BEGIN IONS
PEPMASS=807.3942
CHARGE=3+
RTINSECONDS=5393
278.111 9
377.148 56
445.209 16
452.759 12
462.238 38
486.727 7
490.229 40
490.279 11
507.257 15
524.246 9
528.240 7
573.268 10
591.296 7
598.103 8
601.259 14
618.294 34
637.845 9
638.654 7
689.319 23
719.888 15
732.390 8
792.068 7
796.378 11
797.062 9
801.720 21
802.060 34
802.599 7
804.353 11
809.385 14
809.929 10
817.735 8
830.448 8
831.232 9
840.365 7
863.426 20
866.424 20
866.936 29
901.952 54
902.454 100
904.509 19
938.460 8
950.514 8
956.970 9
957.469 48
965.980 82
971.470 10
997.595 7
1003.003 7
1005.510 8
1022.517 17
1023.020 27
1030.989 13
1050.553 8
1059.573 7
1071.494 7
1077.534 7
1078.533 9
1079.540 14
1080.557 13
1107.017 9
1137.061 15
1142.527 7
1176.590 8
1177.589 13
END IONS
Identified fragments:
b3	377.148
internal-VDVM	445.209
a4	462.238
b4	490.229
b5-NH3	601.259
b5	618.294
b6	689.319
y6	732.390
p-NH3+++	801.720
p-NH3+++ 13C	802.060
b7	804.353
y7	863.426
y15++	866.424
y16++	901.952
y16++ 13C	902.454
y17-H2O++	956.970
b17-H2O++	957.469
y17++	965.980
y18++	1022.517
y18++ 13C	1023.020
b19-NH3++	1071.494
y9	1077.534
y19++	1079.540
y20++	1137.061
y10	1176.590
Rank 1: FDNLQADVNQVVDVMKDNLDK
Assignment confidence: 0.99
Monoisotopic mass: 2419.1689 Da
Error: -3.4 ppm
Observed mass: 2419.161 Da

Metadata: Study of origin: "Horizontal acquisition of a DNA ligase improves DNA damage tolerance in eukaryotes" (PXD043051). Organism: Adineta vaga. The proteins underwent trypsin digestion. Source instrument: timsTOF Pro.